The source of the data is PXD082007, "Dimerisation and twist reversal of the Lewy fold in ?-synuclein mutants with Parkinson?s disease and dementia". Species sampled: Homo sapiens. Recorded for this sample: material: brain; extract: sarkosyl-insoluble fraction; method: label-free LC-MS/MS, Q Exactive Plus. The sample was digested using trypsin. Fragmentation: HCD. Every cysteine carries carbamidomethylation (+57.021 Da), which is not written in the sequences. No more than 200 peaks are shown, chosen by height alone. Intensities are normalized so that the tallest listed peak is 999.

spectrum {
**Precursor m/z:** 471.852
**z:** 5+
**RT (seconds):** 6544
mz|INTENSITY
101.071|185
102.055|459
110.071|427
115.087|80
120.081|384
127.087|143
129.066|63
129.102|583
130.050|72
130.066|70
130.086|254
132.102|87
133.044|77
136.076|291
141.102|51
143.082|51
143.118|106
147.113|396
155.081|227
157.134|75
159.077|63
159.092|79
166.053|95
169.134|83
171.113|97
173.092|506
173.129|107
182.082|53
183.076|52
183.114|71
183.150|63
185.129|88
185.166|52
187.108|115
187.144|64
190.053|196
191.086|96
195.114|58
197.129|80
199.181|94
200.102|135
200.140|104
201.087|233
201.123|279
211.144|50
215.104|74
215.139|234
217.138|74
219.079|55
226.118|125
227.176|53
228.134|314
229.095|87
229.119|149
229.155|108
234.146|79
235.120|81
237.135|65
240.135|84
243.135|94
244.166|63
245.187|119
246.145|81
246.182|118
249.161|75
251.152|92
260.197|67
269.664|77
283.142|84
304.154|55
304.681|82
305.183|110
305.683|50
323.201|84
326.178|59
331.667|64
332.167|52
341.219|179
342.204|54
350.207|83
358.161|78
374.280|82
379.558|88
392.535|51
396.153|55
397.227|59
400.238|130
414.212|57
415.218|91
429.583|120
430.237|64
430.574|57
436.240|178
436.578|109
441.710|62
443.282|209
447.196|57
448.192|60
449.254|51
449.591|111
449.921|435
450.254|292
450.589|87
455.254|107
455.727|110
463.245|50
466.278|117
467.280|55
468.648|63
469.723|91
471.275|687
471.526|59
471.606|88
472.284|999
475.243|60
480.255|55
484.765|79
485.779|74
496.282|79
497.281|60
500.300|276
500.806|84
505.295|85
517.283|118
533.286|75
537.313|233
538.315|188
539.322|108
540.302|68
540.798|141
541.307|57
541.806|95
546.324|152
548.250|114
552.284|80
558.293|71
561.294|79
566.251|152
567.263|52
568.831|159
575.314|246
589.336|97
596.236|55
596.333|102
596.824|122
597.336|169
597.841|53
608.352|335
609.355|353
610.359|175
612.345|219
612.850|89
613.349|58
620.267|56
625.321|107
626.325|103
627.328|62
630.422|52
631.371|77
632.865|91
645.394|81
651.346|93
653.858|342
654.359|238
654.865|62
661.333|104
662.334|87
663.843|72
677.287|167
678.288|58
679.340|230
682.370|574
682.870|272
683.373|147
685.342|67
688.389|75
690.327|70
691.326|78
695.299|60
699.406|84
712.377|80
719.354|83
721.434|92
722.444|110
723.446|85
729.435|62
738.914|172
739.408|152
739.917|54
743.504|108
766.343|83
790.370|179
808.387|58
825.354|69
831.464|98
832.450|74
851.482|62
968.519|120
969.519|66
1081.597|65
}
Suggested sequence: AEEEHLGILGPQLHADVGDKVK (high, 99%)
Mods: none
Elemental formula: C103H167N29O34
Matched intensity: 28%
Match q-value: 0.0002
Organism: Homo sapiens
Neutral mass: 2354.224 Da
Assignments:
129.102	y1-H2O
682.370	y13^2+
173.092	a2
102.055	immonium E
110.071	immonium H
147.113	y1
653.858	y12^2+
682.870	y13^2+ 13C
130.086	y1-NH3
654.359	y12^2+ 13C
201.087	b2
101.071	immonium Q
341.219	GILG internal
436.240	y12^3+
738.914	y14^2+
546.324	y5
683.373	y13^2+ 13C2
596.824	y11-NH3^2+
968.519	y9
246.182	y2
436.578	y12^3+ 13C
229.155	y2-NH3
455.254	y13^3+
661.333	b19^3+
596.333	y11-H2O^2+
831.464	y8
323.201	y6^2+
283.142	GPQ internal
766.343	b7
374.280	y3
645.394	y6
484.765	y9^2+
969.519	y9 13C
1081.597	y10
654.865	y12^2+ 13C2
596.236	b5
396.153	EEH internal
183.076	b2-H2O
Further peaks fit a co-eluting peptide: M[Oxidation]ALDIEIAAYRK/3 at m/z 470.59, with b2 219.079, b3 332.167, y3 466.278, y4 537.313, y5 608.352, y6 721.434